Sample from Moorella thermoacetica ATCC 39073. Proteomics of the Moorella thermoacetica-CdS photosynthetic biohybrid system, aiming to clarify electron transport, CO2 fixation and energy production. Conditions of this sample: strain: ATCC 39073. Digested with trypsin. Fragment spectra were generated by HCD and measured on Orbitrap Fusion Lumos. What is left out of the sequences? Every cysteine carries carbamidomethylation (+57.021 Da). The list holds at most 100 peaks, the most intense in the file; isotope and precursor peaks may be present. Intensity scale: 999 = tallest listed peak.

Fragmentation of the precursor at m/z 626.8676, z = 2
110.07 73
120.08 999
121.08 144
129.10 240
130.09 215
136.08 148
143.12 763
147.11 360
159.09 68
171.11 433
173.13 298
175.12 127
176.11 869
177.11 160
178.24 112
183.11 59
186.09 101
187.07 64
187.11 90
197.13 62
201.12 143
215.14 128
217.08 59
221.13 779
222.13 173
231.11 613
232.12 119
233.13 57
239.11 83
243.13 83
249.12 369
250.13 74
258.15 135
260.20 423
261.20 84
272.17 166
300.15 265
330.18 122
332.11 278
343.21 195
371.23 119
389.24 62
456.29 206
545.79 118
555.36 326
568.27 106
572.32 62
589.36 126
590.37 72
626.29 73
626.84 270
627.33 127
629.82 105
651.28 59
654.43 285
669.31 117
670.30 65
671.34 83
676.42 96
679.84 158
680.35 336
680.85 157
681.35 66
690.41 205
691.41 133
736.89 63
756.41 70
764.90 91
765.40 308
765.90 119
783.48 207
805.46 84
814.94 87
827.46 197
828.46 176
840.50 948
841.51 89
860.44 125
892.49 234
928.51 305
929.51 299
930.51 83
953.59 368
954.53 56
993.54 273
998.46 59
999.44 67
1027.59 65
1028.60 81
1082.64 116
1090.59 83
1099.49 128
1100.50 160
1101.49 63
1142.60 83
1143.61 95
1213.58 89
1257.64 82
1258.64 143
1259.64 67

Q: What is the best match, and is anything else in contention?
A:
1. GLELGEVVIAPR, 0.99

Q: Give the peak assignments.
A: 143.12 [a(2)], 171.11 [b(2)], 175.12 [y(1)], 272.17 [y(2)], 300.15 [b(3)], 343.21 [y(3)], 456.29 [y(4)], 555.36 [y(5)], 589.36 [y(11)-H2O++], 654.43 [y(6)], 783.48 [y(7)], 840.50 [y(8)], 953.59 [y(9)], 1082.64 [y(10)]
Likely interfering peptide: FTVGITDDVTHTSLEIK/3 at m/z 626.00, with 147.11 [y(1)], 249.12 [b(2)], 260.20 [y(2)], 389.24 [y(3)], 690.41 [y(6)], 827.46 [y(7)], 928.51 [y(8)], 1142.60 [y(10)], 1257.64 [y(11)]